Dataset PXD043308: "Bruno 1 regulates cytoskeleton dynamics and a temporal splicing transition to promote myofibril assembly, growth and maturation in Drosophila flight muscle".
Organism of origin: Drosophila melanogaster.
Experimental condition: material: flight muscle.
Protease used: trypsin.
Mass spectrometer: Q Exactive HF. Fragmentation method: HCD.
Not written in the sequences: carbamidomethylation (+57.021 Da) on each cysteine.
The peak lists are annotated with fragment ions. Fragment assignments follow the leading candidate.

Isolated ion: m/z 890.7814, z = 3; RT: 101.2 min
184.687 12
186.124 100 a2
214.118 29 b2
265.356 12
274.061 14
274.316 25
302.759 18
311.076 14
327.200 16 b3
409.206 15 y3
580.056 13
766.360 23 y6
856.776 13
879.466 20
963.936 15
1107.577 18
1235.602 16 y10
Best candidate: NVLSANTEFFAQIENLIEDIDFK
Assignment confidence: 0.60
Other contenders: none
Observed mass: 2669.322 Da